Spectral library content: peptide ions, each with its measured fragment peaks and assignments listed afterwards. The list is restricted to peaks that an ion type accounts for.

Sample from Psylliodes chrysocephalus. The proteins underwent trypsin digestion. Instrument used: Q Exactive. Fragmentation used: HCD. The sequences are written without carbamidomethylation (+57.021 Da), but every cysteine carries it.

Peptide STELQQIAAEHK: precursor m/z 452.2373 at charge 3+
(101.071, 58)[imm Q] (102.055, 64)[imm E] (110.072, 25)[imm H] (129.102, 32)[y1-H2O] (147.113, 41)[y1] (161.092, 46)[a2] (189.087, 38)[b2] (207.113, 52)[y3(2+)]
(284.172, 53)[y2] (318.128, 21)[b3] (413.212, 22)[y3] (431.212, 22)[b4] (454.240, 26)[y8-NH3(2+)] (555.289, 100)[y5] (668.373, 31)[y6] (796.434, 25)[y7]
Confidence: 0.99

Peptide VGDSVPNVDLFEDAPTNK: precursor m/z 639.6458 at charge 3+
(147.113, 25)[y1] (261.157, 22)[y2] (272.126, 18)[b3] (311.171, 28)[int VPN] (341.147, 32)[b4-H2O] (359.157, 27)[b4] (426.198, 99)[int PNVD] (430.231, 28)[a5]
(440.213, 35)[b5-H2O] (442.227, 19)[y4-NH3] (458.225, 28)[b5] (459.258, 100)[y4] (530.293, 51)[y5] (645.321, 60)[y6] (669.320, 18)[b7] (774.358, 65)[y7]
(883.414, 22)[b9] (921.429, 56)[y8] (1034.517, 21)[y9]
Confidence: 0.99

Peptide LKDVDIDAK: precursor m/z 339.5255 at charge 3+
(72.081, 11)[imm V] (84.081, 22)[imm K-NH3] (86.097, 100)[imm L/I] (88.040, 3)[imm D] (129.102, 36)[y1-H2O] (130.087, 10)[y1-NH3] (147.113, 19)[y1] (187.072, 2)[int DA]
(200.140, 2)[y2-H2O] (201.124, 9)[y2-NH3] (218.150, 38)[y2] (223.635, 2)[y4(2+)] (229.119, 3)[int DI] (242.186, 5)[b2] (244.127, 3)[int KD] (286.157, 5)[b5(2+)]
(315.165, 4)[y3-H2O] (333.176, 29)[y3] (357.213, 6)[b3] (443.731, 2)[y8-NH3(2+)] (446.256, 8)[y4] (452.242, 7)[y8(2+)] (456.278, 1)[b4] (458.223, 7)[int KDVD]
(561.287, 5)[y5] (571.309, 14)[b5] (775.379, 2)[y7]
Confidence: 0.99